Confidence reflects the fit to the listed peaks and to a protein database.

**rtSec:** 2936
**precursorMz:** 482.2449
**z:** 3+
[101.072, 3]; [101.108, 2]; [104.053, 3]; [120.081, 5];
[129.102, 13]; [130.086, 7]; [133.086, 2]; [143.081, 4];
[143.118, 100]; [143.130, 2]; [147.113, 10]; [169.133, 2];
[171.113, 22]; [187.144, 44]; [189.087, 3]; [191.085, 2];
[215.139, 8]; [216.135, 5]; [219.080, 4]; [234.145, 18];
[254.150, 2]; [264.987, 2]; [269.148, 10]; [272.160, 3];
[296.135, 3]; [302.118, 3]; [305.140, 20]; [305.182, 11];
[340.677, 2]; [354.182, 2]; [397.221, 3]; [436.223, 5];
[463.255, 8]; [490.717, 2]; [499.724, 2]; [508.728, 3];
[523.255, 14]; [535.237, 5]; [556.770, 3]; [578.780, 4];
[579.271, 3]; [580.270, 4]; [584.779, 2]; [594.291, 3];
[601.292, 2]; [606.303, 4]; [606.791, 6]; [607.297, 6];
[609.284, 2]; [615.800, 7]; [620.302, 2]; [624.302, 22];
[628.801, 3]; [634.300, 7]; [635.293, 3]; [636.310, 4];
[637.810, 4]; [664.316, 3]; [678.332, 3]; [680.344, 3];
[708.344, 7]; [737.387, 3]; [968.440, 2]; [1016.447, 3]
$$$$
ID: AVTISDVITSMASK and a sodium ion in place of a proton (+21.982 Da), position not fixed by the fragments
ID confidence: 90%
Observed mass: 1443.713 Da
Interpreted peaks:
101.108: immonium K
104.053: immonium M
129.102: y1-H2O
130.086: y1-NH3
143.118: a2
147.113: y1
171.113: b2
187.144: int. TI-CO
189.087: int. TS
191.085: int. SM-CO
215.139: int. TI
216.135: y2-H2O
219.080: int. SM
234.145: y2
254.150: b3-H2O
272.160: b3
305.182: y3
436.223: y4
523.255: y5
578.780: y11-NH3^2
609.284: b6
624.302: y6
737.387: y7

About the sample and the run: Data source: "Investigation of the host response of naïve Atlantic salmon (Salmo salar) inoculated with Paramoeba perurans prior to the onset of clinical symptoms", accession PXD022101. Species sampled: Salmo salar. Naive Atlantic salmon were challenged with the amoeba Paramoeba perurans, the cause of amoebic gill disease, and gill and serum were sampled from unchallenged controls and at 2, 3, 4, 7, 9, 11 and 14 days post-inoculation (four fish per timepoint). Label-free proteomics compared each timepoint with naive controls to characterise the early host immune response. This deposit holds serum runs only. Serum diluted in Tris/SDS buffer, reduced with DTT, FASP clean-up, iodoacetamide alkylation, trypsin digestion, C18 StageTip desalting; 60 min C18 nanoLC gradient, Q Exactive data-dependent top-12 HCD, label-free. Conditions of this sample: material: blood serum. Proteins were cut into peptides with trypsin. Tandem mass spectra were obtained on Q Exactive by means of HCD fragmentation.